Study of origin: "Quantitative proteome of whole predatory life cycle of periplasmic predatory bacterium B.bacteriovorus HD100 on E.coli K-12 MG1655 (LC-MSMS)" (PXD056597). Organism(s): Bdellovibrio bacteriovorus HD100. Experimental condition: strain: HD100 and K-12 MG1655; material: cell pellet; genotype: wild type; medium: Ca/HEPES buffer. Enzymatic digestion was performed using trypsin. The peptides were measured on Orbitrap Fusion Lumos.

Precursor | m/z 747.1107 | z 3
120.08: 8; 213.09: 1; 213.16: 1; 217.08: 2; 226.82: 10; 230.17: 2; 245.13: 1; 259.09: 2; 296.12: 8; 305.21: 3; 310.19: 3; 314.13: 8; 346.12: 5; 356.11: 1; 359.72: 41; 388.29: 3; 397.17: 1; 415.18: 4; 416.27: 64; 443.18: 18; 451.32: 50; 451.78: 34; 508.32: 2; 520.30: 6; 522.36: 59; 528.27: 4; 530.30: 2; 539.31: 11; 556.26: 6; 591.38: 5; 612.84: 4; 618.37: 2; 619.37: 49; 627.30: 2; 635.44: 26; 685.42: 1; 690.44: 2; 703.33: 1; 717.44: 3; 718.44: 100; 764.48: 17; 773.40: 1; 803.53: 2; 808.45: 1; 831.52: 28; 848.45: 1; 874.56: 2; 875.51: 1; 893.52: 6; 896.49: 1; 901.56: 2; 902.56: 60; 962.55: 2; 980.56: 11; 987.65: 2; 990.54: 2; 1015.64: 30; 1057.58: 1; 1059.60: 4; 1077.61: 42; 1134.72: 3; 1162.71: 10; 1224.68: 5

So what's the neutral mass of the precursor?
Multiplying (m/z − 1.00728) by 3 gives a neutral mass of 2238.310 Da.

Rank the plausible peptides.
- (tmtpro)-TGGVVLALFPSEELAK(tmtpro), near certain, 99%

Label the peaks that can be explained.
120.08 (Imm-F); 213.16 (int. VL); 217.08 (int. SE); 245.13 (int. FP); 259.09 (int. EE); 296.12 (int. PSE-H2O); 305.21 (intact tag); 314.13 (int. PSE); 346.12 (int. SEE); 443.18 (int. PSEE); 451.32 (y1); 520.30 (b3); 522.36 (y2); 530.30 (y7-H2O²⁺); 539.31 (y7²⁺); 556.26 (int. PSEEL); 591.38 (a4); 612.84 (y8²⁺); 619.37 (b4); 627.30 (int. PSEELA); 635.44 (y3); 690.44 (a5); 718.44 (b5); 764.48 (y4); 803.53 (a6); 831.52 (b6); 874.56 (a7); 875.51 (y5-H2O); 893.52 (y5); 902.56 (b7); 962.55 (y6-H2O); 980.56 (y6); 987.65 (a8); 1015.64 (b8); 1059.60 (y7-H2O); 1077.61 (y7); 1134.72 (a9); 1162.71 (b9); 1224.68 (y8)

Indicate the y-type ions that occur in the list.
y1, y2, y3, y4, y5, y6, y7 and y8.

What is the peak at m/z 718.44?
That's b5 at m/z 718.44, in other words the first 5 residues (TGGVV), charge 1+.

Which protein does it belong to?
VOC domain-containing protein (Bd3632, Q6MHB8), residues 50 to 65.